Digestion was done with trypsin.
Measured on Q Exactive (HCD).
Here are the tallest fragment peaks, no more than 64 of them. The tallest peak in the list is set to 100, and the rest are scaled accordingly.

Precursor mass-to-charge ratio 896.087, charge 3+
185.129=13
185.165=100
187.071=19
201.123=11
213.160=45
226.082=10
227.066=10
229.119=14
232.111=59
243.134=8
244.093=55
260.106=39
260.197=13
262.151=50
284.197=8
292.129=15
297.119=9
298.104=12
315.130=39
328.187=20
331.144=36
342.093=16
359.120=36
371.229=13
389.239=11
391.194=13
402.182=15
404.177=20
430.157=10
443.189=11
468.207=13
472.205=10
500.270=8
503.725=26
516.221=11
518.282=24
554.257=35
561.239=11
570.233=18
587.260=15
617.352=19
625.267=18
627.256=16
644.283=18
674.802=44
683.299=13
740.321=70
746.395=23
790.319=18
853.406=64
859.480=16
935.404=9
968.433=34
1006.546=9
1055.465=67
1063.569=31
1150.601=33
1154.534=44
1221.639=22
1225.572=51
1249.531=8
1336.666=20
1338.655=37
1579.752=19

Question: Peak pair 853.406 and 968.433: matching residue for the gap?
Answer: Gap 115.027: aspartate (D), residue mass 115.027.

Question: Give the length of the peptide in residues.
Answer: Number of residues: 25.

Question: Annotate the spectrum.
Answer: y2 262.151, y3 391.194, y4 554.257, y5 683.299, y6 740.321, y7 853.406, y8 968.433, y9 1055.465, y10 1154.534, y11 1225.572, y12 1338.655, b2 260.106, b3 331.144, b4 402.182, b5 516.221, b6 587.260, b7 644.283, b9 935.404, b12 1249.531, b6-NH3 570.233, b7-NH3 627.256, b8-NH3 790.319, a2 232.111, internal IA 185.129, internal AD 187.071, internal DL-CO 201.123, internal DL 229.119, internal DQ 244.093, internal VIA 284.197, internal YQ 292.129, internal QAD 315.130, internal IAVS 371.229, internal QADQ 443.189

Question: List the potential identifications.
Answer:
1. C[Carbamidomethyl]VAANAGYQADQVIAVSDLGEYESR - 0.99
Probable second peptide in the scan: VIDQDASGFIEVEELK, charge 2, m/z 896.46; its peaks: b2 213.160, y2 260.197, b3 328.187, y3 389.239, y4 518.282, y5 617.352, y6 746.395, y7 859.480, y8 1006.546, y9 1063.569, y10 1150.601, y11 1221.639, y12 1336.666, y14 1579.752